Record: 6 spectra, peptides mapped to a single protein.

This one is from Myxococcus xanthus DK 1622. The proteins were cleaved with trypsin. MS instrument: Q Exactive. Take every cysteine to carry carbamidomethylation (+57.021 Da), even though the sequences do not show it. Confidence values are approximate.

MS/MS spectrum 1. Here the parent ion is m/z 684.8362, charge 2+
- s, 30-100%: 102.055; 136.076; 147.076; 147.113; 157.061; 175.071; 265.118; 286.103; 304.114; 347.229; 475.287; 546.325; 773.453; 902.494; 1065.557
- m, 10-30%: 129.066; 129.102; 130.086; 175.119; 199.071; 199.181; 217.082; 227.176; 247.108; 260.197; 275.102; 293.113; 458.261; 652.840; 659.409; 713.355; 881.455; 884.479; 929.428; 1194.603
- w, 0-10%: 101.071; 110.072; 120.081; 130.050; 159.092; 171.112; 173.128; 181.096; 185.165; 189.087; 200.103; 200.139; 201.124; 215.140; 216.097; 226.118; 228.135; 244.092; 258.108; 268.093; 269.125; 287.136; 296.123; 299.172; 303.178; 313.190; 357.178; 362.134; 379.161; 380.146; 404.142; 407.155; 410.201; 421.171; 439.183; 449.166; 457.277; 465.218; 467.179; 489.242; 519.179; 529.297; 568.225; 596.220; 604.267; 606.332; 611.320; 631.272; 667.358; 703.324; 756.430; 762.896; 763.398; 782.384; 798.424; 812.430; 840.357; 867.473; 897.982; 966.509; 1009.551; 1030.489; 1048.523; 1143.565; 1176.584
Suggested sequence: SSEYENLAQSLK
How sure: 0.99
Ions assigned: 101.071 = immonium Q; 102.055 = immonium E; 129.102 = y1-H2O; 130.086 = y1-NH3; 136.076 = immonium Y; 147.076 = a2; 147.113 = y1; 157.061 = b2-H2O; 173.128 = internal SL-CO; 175.071 = b2; 189.087 = internal SE-CO; 199.071 = internal SE-H2O; 200.103 = internal AQ; 200.139 = internal NL-CO; 201.124 = internal SL; 216.097 = internal QS; 217.082 = internal SE; 228.135 = internal NL; 244.092 = internal EN; 260.197 = y2; 265.118 = internal EY-CO; 269.125 = internal AQS-H2O; 275.102 = internal EY-H2O; 286.103 = b3-H2O; 287.136 = internal AQS; 293.113 = internal EY; 299.172 = internal NLA; 304.114 = b3; 313.190 = internal LAQ; 347.229 = y3; 357.178 = internal ENL; 362.134 = internal SEY-H2O; 380.146 = internal SEY; 407.155 = internal YEN; 439.183 = a4; 449.166 = b4-H2O; 457.277 = y4-H2O; 458.261 = y4-NH3; 467.179 = b4; 475.287 = y4; 529.297 = y5-NH3; 546.325 = y5; 568.225 = a5; 596.220 = b5; 659.409 = y6; 756.430 = y7-NH3; 773.453 = y7; 884.479 = y8-H2O; 902.494 = y8; 1048.523 = y9-NH3; 1065.557 = y9; 1176.584 = y10-H2O; 1194.603 = y10

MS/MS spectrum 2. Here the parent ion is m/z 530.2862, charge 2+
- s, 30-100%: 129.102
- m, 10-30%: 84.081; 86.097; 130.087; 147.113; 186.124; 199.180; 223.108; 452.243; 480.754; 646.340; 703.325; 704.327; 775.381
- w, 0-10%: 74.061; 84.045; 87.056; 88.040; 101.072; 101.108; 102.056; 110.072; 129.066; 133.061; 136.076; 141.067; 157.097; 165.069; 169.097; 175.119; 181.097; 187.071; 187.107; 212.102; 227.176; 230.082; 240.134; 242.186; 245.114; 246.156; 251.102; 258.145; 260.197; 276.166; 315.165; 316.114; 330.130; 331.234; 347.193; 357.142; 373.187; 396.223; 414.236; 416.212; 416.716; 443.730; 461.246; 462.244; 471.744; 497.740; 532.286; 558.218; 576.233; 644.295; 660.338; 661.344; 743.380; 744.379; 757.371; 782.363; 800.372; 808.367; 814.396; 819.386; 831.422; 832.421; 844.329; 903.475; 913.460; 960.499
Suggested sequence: VGKEGEEALK
How sure: 0.99
Ions assigned: 84.045 = immonium E-H2O; 84.081 = immonium K-NH3; 86.097 = immonium L/I; 101.108 = immonium K; 102.056 = immonium E; 129.102 = a2; 130.087 = y1-NH3; 147.113 = y1; 157.097 = b2; 186.124 = internal GK; 187.071 = internal EG; 240.134 = internal KE-H2O; 242.186 = y2-H2O; 258.145 = internal KE; 260.197 = y2; 315.165 = internal GKE; 316.114 = internal EGE; 330.130 = internal EEA; 331.234 = y3; 396.223 = b4-H2O; 414.236 = b4; 443.730 = y8-NH3++; 452.243 = y8++; 471.744 = y9-H2O++; 480.754 = y9++; 646.340 = y6; 757.371 = y7-H2O; 775.381 = y7; 782.363 = b8-H2O; 800.372 = b8; 903.475 = y8; 913.460 = b9; 960.499 = y9

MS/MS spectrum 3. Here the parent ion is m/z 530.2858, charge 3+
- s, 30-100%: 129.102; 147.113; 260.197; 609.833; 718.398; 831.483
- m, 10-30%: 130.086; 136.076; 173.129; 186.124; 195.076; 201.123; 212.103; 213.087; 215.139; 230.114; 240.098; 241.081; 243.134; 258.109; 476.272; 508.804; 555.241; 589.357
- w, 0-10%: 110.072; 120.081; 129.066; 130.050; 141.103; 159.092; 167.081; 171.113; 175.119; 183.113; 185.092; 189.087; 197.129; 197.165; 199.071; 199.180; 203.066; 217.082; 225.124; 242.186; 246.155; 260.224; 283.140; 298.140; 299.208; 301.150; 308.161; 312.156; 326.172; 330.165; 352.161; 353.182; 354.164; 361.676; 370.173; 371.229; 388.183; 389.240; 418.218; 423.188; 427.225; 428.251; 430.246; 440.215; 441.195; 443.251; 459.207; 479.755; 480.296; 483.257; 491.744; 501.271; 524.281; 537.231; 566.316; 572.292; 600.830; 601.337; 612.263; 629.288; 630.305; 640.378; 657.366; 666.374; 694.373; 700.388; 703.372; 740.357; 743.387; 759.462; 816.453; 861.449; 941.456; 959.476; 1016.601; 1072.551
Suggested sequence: QEISDGKIELSELK
How sure: 0.99
Ions assigned: 129.102 = y1-H2O; 130.086 = y1-NH3; 147.113 = y1; 173.129 = internal IS-CO; 183.113 = internal IS-H2O; 186.124 = internal GK; 189.087 = internal SE-CO; 199.071 = internal SE-H2O; 201.123 = internal IS; 203.066 = internal SD; 215.139 = internal EI-CO; 217.082 = internal SE; 225.124 = internal EI-H2O; 230.114 = a2; 240.098 = b2-H2O; 241.081 = b2-NH3; 242.186 = y2-H2O; 243.134 = internal EI; 258.109 = b2; 260.197 = y2; 299.208 = internal GKI; 301.150 = internal DGK; 312.156 = internal EIS-H2O; 330.165 = internal EIS; 353.182 = b3-H2O; 354.164 = b3-NH3; 371.229 = y3-H2O; 388.183 = internal SDGK; 389.240 = y3; 427.225 = b8-H2O++; 428.251 = internal GKIE; 440.215 = b4-H2O; 441.195 = b4-NH3; 443.251 = internal IELS; 459.207 = internal ELSE; 476.272 = y4; 480.296 = y8++; 491.744 = b9-H2O++; 508.804 = y9++; 524.281 = precursor-H2O+++; 555.241 = b5-H2O; 566.316 = y10++; 589.357 = y5; 600.830 = y11-H2O++; 609.833 = y11++; 612.263 = b6-H2O; 657.366 = y12-H2O++; 666.374 = y12++; 700.388 = y6-H2O; 718.398 = y6; 740.357 = b7-H2O; 831.483 = y7; 1016.601 = y9

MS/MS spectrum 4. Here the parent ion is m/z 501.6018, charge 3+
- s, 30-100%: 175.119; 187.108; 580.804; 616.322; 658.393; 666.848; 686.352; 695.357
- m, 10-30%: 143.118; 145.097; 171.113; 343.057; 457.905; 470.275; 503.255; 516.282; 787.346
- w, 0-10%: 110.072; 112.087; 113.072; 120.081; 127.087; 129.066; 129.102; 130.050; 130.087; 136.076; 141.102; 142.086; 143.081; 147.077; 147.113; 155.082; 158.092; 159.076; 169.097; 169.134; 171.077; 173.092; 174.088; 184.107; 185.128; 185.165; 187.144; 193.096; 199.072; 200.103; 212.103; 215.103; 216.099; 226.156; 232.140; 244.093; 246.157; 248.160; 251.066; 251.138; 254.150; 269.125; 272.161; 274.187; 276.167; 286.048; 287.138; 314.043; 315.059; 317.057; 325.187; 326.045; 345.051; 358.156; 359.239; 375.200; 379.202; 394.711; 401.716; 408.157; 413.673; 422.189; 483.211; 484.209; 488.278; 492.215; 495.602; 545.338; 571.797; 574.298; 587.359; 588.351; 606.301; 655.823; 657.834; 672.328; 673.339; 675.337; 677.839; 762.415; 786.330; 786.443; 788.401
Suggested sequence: LGTAESRLTAGAAER
How sure: 0.99
Ions assigned: 112.087 = immonium R-NH3; 129.066 = internal AG; 143.081 = internal AA; 143.118 = a2; 145.097 = internal TA-CO; 155.082 = internal TA-H2O; 158.092 = y1-NH3; 159.076 = internal GT; 171.113 = b2; 173.092 = internal TA; 175.119 = y1; 200.103 = internal AGA; 254.150 = b3-H2O; 272.161 = b3; 287.138 = y2-NH3; 325.187 = b4-H2O; 375.200 = y3; 394.711 = y8++; 495.602 = precursor-H2O+++; 503.255 = y5; 516.282 = y10++; 571.797 = y11-H2O++; 574.298 = y6; 580.804 = y11++; 616.322 = y12++; 657.834 = y13-H2O++; 666.848 = y13++; 675.337 = y7; 686.352 = y14-H2O++; 695.357 = y14++

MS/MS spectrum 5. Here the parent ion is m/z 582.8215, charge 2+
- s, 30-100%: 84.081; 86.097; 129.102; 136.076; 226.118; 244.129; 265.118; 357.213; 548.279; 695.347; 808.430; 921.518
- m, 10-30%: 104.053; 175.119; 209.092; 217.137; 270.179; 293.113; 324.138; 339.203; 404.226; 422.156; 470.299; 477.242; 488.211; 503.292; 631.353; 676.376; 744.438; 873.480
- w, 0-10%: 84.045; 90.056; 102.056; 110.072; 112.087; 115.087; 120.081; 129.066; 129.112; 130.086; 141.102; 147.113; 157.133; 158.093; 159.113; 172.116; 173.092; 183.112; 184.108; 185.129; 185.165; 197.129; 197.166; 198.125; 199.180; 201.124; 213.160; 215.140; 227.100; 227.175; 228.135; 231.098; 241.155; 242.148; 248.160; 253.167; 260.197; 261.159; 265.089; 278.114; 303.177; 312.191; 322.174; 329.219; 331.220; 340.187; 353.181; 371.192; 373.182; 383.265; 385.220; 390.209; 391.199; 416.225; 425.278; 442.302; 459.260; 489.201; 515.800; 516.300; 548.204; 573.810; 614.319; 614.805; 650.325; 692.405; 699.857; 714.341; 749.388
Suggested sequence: DKILFASGSAR
How sure: 0.99
Ions assigned: 84.081 = immonium K-NH3; 86.097 = immonium L/I; 112.087 = immonium R-NH3; 120.081 = immonium F; 129.112 = immonium R; 158.093 = y1-NH3; 175.119 = y1; 199.180 = internal IL-CO; 226.118 = b2-H2O; 227.100 = b2-NH3; 227.175 = internal IL; 244.129 = b2; 261.159 = internal LF; 329.219 = a3; 339.203 = b3-H2O; 340.187 = b3-NH3; 357.213 = b3; 373.182 = y4-NH3; 390.209 = y4; 442.302 = a4; 470.299 = b4; 477.242 = y5; 516.300 = y10-H2O++; 548.279 = y6; 695.347 = y7; 808.430 = y8; 921.518 = y9
Probable co-eluting peptide: YEELQVTAGR (2+, m/z 583.30): 293.113 = b2; 303.177 = y3; 404.226 = y4; 422.156 = b3; 503.292 = y5; 631.353 = y6; 744.438 = y7; 873.480 = y8

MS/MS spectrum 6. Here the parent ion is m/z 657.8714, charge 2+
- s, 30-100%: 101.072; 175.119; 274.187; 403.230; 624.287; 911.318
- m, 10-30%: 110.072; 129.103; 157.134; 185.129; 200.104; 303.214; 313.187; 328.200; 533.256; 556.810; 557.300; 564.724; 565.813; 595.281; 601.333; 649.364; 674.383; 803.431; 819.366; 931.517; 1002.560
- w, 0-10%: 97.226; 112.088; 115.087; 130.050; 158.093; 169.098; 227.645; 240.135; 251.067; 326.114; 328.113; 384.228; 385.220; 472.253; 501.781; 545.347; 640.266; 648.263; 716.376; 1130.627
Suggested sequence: LAQAKEELEKR
How sure: 0.99
Ions assigned: 101.072 = immonium Q; 112.088 = immonium R-NH3; 157.134 = a2; 158.093 = y1-NH3; 175.119 = y1; 185.129 = b2; 200.104 = internal AQ; 303.214 = y2; 313.187 = b3; 328.200 = internal QAK; 384.228 = b4; 501.781 = y8++; 545.347 = y4; 556.810 = y9-H2O++; 557.300 = y9-NH3++; 565.813 = y9++; 601.333 = y10++; 649.364 = precursor-NH3++; 674.383 = y5; 803.431 = y6; 931.517 = y7; 1002.560 = y8; 1130.627 = y9

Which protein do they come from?
Chemotaxis protein MotB (MXAN_0855, Q1DE07).

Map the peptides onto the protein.
LGTAESRLTAGAAER (73-87), LAQAKEELEKR (111-121), SSEYENLAQSLK (122-133), QEISDGKIELSELK (134-147), DKILFASGSAR (156-166), VGKEGEEALK (167-176).

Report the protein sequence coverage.
That is 73 of 267 residues, so 27%.